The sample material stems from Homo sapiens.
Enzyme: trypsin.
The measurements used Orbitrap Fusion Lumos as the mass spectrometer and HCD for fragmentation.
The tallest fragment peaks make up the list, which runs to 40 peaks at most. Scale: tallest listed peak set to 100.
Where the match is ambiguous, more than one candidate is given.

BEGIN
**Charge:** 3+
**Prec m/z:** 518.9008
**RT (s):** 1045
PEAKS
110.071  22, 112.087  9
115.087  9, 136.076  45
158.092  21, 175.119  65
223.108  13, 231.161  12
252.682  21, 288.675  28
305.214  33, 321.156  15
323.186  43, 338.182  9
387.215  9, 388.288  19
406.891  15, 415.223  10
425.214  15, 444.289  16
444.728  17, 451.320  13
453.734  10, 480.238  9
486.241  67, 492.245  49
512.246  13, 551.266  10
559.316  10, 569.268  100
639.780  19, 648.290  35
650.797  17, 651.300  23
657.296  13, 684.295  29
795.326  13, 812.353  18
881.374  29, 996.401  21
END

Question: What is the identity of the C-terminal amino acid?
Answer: R (arginine).

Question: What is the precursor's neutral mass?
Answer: 1553.681 Da, obtained as 3 × (m/z − 1.00728).

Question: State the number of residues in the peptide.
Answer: Residue count: 10.

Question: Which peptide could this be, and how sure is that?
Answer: [TMTpro]-RDS[Phospho]QDGSSYR
How sure: near certain, 99%
Not ruled out: none

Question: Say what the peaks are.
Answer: y5 (569.268), prec-98^3 (486.241), y1 (175.119), immonium Y (136.076), b3-98^2 (323.186), tag ion (305.214), y6 (684.295), y8-98 (881.374), b2^2 (288.675), y1-17 (158.092), y9-98 (996.401), y7 (812.353), b5-98^2 (444.728), y3 (425.214), y2-17 (321.156), y7-17 (795.326), y4 (512.246), b1^2 (231.161), b2-17 (559.316), y2 (338.182), immonium R-17 (112.087), b4-98^2 (387.215)

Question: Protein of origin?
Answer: LIM and SH3 domain protein 1 (LASP1, Q14847), residues 144 to 153.

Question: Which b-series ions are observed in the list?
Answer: b1 and b2.